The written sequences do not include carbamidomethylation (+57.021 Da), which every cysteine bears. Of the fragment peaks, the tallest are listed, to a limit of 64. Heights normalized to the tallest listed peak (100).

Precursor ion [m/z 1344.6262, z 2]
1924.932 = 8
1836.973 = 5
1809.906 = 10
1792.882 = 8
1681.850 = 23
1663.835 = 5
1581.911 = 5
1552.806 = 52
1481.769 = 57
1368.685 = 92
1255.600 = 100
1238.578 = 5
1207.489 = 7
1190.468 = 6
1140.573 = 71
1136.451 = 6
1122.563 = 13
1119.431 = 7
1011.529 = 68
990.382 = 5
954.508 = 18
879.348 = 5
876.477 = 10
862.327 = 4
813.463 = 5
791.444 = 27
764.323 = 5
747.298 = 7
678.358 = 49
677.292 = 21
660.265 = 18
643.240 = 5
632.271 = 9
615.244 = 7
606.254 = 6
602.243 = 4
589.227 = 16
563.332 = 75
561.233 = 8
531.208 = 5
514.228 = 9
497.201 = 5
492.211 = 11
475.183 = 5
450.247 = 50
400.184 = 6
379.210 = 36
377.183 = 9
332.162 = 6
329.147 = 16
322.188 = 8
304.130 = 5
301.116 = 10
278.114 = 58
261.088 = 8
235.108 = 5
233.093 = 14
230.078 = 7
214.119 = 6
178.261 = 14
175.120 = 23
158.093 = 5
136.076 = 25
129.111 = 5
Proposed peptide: YNVDNASDQEALLDEGYIDIAGFR
Confidence in the match: 50%
Also possible: YNVDNASDQEALLDEGYLDIAGFR 50%
The I/L forms fit the peaks equally well.
Interpreted peaks (top candidate):
1255.600  y_11
1368.685  y_12
563.332  y_5
1140.573  y_10
1011.529  y_9
278.114  b_2
1481.769  y_13
1552.806  y_14
450.247  y_4
678.358  y_6
379.210  y_3
791.444  y_7
136.076  imm(Y)
1681.850  y_15
175.120  y_1
677.292  b_6
660.265  b_6-NH3
954.508  y_8
589.227  b_5-NH3
329.147  int(NVD)
1122.563  y_10-H2O
492.211  b_4
301.116  int(DNA)
1809.906  y_16
377.183  b_3
1792.882  y_16-NH3
261.088  b_2-NH3
322.188  y_2
1924.932  y_17
230.078  int(DN)
1119.431  b_10-NH3
747.298  b_7-NH3
1207.489  b_11
606.254  b_5
214.119  int(NV)
1190.468  b_11-NH3
1136.451  b_10
400.184  int(VDNA)
879.348  b_8
475.183  b_4-NH3
1663.835  y_15-H2O
990.382  b_9-NH3
764.323  b_7
158.093  y_1-NH3
1238.578  y_11-NH3
862.327  b_8-NH3

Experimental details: Sample from Rhizobium etli CFN 42. Sample conditions: strain: CFN42; material: free-living cells; setting: free-living culture; time: 6 h growth; medium: minimal medium with ammonium chloride and succinate. Proteins were digested with trypsin. Fragmentation by HCD; spectra measured on LTQ.